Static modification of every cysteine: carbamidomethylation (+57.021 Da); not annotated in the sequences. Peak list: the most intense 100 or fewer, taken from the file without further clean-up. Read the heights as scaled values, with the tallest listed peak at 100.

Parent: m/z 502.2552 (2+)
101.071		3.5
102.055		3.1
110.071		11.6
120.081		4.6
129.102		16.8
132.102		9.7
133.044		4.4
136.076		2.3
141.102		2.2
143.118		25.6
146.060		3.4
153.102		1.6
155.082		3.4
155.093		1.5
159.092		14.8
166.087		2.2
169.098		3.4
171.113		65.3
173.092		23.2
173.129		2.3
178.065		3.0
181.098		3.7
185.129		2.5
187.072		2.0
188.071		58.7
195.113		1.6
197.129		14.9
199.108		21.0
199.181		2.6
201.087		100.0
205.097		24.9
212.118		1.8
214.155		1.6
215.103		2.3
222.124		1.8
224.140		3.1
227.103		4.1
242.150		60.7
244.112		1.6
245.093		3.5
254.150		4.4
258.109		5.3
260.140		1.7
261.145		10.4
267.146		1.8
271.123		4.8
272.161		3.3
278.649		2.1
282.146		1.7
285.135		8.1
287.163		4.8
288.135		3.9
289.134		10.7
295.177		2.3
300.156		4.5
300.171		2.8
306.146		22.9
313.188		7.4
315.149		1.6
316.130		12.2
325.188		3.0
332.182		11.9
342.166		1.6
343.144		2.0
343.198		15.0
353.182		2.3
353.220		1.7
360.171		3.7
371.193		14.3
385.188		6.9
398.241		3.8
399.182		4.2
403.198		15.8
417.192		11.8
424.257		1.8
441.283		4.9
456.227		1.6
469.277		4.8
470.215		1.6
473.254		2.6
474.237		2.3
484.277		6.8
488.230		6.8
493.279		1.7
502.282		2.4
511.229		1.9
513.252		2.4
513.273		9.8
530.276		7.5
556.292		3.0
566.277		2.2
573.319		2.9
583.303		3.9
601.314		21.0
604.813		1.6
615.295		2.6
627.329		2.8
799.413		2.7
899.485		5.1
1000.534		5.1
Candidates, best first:
#1 CKQLAPTW, probability 0.99
Formula: C45H70N12O12S; Monoisotopic mass: 1002.4957 Da; Precursor mass error: +0.2 ppm; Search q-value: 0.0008; Protein match: Protein disulfide-isomerase 2 (pdi-2, Q17770); Protein positions: 396-403; Organism: Caenorhabditis elegans; Residues the ladder does not order: C1-K2
Matched peaks: 101.07 (imm Q) | 133.04 (a1) | 159.09 (imm W) | 205.10 (y1) | 271.12 (b2-H2O) | 288.14 (y2-H2O) | 289.13 (b2) | 306.15 (y2) | 385.19 (y3-H2O) | 399.18 (b3-H2O) | 403.20 (y3) | 417.19 (b3) | 456.23 (y4-H2O) | 474.24 (y4) | 502.28 (a4) | 513.25 (b4-NH3) | 530.28 (b4) | 573.32 (a5) | 583.30 (b5-H2O) | 601.31 (b5) | 799.41 (b7)

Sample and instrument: Species of origin: Caenorhabditis elegans. Recorded for this sample: strain: syp-4::ha(ie29); gfp::cosa-1(meIs8); genotype: HA-tagged SYP-4, GFP-tagged COSA-1; material: meiotic nuclei from germline; time: young adult (48 hours after L1); medium: peptone-enriched nematode growth medium with E. coli OP50; treatment: bait: anti-HA antibody (SYP-4::HA); extract: anti-HA immunoprecipitation, in-gel digestion. Digestion: chymotrypsin.